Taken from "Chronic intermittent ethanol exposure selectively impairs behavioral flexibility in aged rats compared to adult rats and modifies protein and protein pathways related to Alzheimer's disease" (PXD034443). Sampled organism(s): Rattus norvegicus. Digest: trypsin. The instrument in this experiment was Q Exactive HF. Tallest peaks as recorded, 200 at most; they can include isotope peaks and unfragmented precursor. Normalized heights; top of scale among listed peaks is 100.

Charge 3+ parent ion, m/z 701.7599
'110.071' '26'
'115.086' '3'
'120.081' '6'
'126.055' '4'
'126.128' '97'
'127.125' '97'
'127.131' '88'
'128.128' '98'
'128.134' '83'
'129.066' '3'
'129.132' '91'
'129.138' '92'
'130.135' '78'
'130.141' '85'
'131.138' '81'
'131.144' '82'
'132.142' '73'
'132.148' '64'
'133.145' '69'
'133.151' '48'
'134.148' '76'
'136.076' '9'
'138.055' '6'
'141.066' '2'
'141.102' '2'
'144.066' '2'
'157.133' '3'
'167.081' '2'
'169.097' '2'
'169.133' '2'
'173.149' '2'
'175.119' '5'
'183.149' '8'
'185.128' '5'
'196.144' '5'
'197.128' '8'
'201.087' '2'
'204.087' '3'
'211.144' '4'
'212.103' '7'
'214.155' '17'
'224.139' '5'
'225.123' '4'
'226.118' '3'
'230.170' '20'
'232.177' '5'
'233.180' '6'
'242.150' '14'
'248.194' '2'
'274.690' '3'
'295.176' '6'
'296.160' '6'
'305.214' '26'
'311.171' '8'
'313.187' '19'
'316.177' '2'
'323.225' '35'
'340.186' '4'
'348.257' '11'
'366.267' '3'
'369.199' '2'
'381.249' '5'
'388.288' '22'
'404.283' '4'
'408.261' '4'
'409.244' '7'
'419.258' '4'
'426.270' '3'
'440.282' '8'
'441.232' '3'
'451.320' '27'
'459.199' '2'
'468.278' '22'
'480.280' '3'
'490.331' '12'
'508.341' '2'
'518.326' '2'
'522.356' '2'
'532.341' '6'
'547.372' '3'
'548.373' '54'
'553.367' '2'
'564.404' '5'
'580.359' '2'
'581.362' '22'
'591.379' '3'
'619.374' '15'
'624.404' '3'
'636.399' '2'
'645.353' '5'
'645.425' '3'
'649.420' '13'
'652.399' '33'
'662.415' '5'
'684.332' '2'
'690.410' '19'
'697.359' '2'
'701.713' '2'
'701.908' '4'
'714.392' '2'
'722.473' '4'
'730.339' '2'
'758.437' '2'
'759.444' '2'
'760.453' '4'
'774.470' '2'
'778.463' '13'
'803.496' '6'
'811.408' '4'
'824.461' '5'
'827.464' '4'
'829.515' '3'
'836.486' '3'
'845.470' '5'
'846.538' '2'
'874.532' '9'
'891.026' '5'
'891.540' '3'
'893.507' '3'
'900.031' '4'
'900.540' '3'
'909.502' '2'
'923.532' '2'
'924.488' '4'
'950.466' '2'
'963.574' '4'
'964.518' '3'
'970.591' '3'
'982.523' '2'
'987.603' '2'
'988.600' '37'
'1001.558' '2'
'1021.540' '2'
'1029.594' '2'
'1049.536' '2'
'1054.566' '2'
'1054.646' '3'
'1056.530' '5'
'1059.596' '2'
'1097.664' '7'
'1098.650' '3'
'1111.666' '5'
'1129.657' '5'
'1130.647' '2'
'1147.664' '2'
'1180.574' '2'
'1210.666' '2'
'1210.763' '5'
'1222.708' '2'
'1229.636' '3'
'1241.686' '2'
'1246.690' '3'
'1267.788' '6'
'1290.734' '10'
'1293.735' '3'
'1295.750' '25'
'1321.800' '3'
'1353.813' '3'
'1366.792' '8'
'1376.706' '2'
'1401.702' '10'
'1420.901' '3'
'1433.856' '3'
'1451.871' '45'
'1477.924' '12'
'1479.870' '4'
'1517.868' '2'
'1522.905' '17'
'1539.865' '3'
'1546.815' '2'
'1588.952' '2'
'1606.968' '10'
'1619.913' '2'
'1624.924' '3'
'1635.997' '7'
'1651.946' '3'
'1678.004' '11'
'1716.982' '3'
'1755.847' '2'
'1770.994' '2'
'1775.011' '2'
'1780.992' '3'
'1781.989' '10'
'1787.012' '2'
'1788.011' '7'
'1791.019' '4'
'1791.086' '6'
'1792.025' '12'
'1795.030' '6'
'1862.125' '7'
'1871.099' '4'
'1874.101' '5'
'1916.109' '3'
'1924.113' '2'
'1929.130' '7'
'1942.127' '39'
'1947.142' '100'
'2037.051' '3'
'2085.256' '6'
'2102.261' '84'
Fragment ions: 451.320 -> y1, 548.373 -> y2, 274.690 -> y2++, 649.420 -> y3, 778.463 -> y4, 891.540 -> y5, 988.600 -> y6, 1420.901 -> y7, 1477.924 -> y8, 1606.968 -> y9, 1678.004 -> y10, 1791.086 -> y11, 1862.125 -> y12, 242.150 -> b2, 313.187 -> b3, 426.270 -> b4, 760.453 -> y4-H2O, 970.591 -> y6-H2O, 1588.952 -> y9-H2O, 224.139 -> b2-H2O, 225.123 -> b2-NH3, 295.176 -> b3-H2O, 296.160 -> b3-NH3, 408.261 -> b4-H2O, 409.244 -> b4-NH3, 480.280 -> b5-NH3, 1097.664 -> b8-H2O, 1098.650 -> b8-NH3, 214.155 -> a2, 340.186 -> PIE internal, 441.232 -> PIET internal, 619.374 -> EGK[TMTpro] internal, 690.410 -> AEGK[TMTpro] internal, 305.214 -> tag ion, 126.128 -> reporter ion, 127.125 -> reporter ion, 127.131 -> reporter ion, 128.128 -> reporter ion, 128.134 -> reporter ion, 129.132 -> reporter ion, 129.138 -> reporter ion, 130.135 -> reporter ion, 130.141 -> reporter ion, 131.138 -> reporter ion, 131.144 -> reporter ion, 132.142 -> reporter ion, 132.148 -> reporter ion, 133.145 -> reporter ion, 133.151 -> reporter ion, 134.148 -> reporter ion
Best match: QLALAEGK[TMTpro]PIETPK[TMTpro] 99%
Modifications: a TMTpro tag on K8 and a TMTpro tag on K14
Intensity explained: 62%
Species: Rattus norvegicus
Precursor neutral mass: 2102.258 Da
Order not shown by the fragments: Q1-L2